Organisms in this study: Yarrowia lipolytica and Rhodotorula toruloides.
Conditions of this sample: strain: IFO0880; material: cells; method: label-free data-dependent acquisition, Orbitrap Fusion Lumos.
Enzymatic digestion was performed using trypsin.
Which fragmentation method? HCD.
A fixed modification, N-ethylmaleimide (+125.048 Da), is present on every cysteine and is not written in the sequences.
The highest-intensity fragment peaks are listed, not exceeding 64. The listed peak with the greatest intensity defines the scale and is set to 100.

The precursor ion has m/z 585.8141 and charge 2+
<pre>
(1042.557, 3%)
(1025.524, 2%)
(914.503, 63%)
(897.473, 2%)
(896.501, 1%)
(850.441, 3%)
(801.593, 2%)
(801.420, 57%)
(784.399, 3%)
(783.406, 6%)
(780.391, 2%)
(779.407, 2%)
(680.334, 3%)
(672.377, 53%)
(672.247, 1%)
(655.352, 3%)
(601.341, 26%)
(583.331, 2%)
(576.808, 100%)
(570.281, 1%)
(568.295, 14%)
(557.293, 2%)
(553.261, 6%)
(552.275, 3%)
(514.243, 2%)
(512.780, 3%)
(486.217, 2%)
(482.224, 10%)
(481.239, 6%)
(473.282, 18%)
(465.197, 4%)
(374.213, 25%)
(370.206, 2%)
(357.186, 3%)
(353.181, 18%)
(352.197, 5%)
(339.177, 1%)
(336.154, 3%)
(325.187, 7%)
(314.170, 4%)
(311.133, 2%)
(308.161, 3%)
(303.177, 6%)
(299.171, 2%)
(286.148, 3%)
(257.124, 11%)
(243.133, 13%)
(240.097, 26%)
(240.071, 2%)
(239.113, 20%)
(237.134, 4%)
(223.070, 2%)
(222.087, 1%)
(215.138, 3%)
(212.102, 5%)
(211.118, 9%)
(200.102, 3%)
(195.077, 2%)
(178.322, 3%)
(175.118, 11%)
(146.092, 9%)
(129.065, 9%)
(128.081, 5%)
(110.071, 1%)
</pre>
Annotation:
y1 175.118
y2 303.177
y3 374.213
y4 473.282
y5 601.341
y6 672.377
y7 801.420
y8 914.503
y9 1042.557
b2 257.124
b3 370.206
b5 570.281
y2-NH3 286.148
y3-NH3 357.186
y6-NH3 655.352
y7-H2O 783.406
y7-NH3 784.399
y8-NH3 897.473
y9-H2O^2 512.780
b2-H2O 239.113
b2-NH3 240.097
b3-H2O 352.197
b3-NH3 353.181
b4-H2O 481.239
b4-NH3 482.224
b5-H2O 552.275
b5-NH3 553.261
b6-H2O 680.334
b7-H2O 779.407
b7-NH3 780.391
b8-H2O 850.441
prec-H2O^2 576.808
int. AQ 200.102
int. LE-CO 215.138
int. LE 243.133
int. AQV 299.171
int. LEA 314.170
Proposed sequence: QQLEAQVAQR, 99%
Formula: C48H83N17O17
Mass error: -1.4 ppm
Explained intensity: 84%
Bond coverage: 9 of 9
Measured neutral mass: 1169.614 Da